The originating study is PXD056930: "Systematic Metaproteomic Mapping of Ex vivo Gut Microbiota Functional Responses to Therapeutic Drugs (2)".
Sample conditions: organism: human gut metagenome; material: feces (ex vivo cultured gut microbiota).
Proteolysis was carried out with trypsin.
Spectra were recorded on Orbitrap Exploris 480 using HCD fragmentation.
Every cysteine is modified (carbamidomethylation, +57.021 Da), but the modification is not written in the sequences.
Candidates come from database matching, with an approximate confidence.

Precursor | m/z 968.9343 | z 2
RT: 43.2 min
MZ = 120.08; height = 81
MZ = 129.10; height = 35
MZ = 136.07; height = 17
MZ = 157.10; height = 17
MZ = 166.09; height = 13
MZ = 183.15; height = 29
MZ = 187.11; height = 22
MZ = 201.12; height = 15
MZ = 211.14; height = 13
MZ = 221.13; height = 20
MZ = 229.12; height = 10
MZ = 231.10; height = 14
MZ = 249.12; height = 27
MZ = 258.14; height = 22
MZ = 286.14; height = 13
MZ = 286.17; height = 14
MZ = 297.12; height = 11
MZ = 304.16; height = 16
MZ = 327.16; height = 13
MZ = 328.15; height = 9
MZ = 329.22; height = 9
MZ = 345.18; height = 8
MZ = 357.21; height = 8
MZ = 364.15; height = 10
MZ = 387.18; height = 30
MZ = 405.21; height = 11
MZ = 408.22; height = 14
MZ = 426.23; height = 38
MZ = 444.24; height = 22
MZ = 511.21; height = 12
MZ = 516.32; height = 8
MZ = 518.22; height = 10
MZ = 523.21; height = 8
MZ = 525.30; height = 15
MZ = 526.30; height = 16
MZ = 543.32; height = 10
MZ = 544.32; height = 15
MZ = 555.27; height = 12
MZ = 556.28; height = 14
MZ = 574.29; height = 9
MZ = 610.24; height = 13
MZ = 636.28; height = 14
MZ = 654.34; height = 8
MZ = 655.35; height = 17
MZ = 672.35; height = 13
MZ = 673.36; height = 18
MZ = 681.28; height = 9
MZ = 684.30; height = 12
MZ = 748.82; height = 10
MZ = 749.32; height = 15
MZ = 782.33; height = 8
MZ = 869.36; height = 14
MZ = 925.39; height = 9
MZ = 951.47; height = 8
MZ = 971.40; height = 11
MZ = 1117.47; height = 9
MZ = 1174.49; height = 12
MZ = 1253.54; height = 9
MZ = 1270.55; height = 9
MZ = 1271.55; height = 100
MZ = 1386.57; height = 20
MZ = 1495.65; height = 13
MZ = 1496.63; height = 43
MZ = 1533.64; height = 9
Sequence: TEPIPEDMVEQ(+0.98)AEEYR
P(correct): 25%
Alternative assignments: something else (prob. 75%)
Peak identities: 925.39 -> y7; 1496.63 -> y12; 748.82 -> y12²⁺; 231.10 -> b2 +TE; 328.15 -> b3 +P; 1270.55 -> b11; 1253.54 -> b11-NH3; 136.07 -> Y immonium; 749.32 -> y12²⁺ M+1